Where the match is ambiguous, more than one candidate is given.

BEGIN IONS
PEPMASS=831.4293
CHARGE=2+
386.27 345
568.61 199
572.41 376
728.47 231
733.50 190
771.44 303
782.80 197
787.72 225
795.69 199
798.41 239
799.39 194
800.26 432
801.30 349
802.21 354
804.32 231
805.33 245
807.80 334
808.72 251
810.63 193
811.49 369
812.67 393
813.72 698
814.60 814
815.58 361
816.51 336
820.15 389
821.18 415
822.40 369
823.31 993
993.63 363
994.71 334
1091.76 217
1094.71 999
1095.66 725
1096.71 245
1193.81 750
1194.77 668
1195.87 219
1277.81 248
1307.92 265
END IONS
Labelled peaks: 568.61 = b5 | 733.50 = y6 | 993.63 = y8 | 1094.71 = y9 | 1095.66 = y9 isotope | 1193.81 = y10 | 1194.77 = y10 isotope
Potential peptides:
1. KNLIVTYPGEEQDR | fairly confident
PTMs: none
Formula: C72H116N20O25
Calculated monoisotopic mass: 1660.8420 Da
Intensity explained: 26%
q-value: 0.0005
Precursor neutral mass: 1660.844 Da

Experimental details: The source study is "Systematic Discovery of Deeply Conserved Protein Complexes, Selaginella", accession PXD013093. Sampled organism(s): Selaginella moellendorffii. The sample: run type: fraction series; material: green tissue; extract: native protein extract, size exclusion chromatography; fraction: SEC fraction 23. The enzyme used for digestion was trypsin. The mass spectrometer used for acquisition was Orbitrap Fusion Lumos. MS2 resolution: low (0.5 m/z tolerance).